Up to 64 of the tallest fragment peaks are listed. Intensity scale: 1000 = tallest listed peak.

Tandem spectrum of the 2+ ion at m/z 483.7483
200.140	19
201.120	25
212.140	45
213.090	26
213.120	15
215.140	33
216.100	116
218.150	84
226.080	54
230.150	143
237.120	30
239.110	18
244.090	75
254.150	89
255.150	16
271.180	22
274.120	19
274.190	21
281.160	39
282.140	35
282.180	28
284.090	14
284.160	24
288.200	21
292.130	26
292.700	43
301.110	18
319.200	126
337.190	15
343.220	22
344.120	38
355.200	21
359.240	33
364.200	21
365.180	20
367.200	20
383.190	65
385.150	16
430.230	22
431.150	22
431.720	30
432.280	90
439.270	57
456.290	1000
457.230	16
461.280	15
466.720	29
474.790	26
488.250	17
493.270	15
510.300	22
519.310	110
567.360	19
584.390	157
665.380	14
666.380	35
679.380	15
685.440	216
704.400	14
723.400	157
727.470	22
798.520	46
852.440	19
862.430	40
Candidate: NEGFSLTAK (0.99)
PTMs: none | Calculated mass: 965.4818 Da | Mass error: +0.2 ppm | Protein's organism: Rattus norvegicus | Precursor neutral mass: 965.482 Da | Cleavage: one end was not made by the enzyme
Peak assignments:
200.140 y2-H2O
201.120 y2-NH3
216.100 a2
218.150 y2
226.080 b2-H2O
244.090 b2
284.090 b3-NH3
292.130 internal-GFS
301.110 b3
319.200 y3
431.150 b4-NH3
432.280 y4
519.310 y5
666.380 y6
723.400 y7
852.440 y8

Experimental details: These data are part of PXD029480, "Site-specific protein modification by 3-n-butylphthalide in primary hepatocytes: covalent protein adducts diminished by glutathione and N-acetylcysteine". Sample source (organism): Rattus norvegicus. The study compares the hepatotoxicity of 3-n-butylphthalide and its major metabolites in primary human and rat hepatocytes, and maps covalent protein adducts formed by the reactive metabolite 3-OH-NBP. It also tests whether glutathione or N-acetylcysteine reduces these adducts. The single deposited run appears to be a control sample from rat hepatocytes. Proteins were digested with trypsin. The data come from Q Exactive HF-X.